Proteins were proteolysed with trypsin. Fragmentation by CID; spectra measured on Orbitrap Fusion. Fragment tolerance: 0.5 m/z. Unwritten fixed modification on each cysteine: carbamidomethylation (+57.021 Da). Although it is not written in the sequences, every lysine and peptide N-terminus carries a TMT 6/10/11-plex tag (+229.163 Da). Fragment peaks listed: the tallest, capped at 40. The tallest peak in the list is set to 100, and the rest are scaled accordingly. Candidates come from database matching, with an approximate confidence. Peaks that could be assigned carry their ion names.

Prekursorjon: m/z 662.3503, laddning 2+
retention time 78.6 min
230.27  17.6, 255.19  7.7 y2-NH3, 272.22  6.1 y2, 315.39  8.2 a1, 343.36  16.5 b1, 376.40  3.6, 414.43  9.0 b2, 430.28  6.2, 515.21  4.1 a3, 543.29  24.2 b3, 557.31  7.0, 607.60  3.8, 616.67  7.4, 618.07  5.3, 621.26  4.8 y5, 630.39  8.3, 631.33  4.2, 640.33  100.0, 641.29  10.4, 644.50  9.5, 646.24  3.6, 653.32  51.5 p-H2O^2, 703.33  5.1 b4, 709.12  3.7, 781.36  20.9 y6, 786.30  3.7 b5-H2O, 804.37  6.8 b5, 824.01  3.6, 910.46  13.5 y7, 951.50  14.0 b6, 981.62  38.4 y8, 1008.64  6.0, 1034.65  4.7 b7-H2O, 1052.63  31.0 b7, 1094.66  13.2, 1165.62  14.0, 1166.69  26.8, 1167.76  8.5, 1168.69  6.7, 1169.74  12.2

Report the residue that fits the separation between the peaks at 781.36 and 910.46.
Delta = 129.10; match: glutamate (E) (residue mass 129.04).

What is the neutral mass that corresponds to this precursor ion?
1322.686 Da, where the mass equals 2 times (m/z − 1.00728).

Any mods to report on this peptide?
Nope.

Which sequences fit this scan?
1. LAECTFTPR, 99%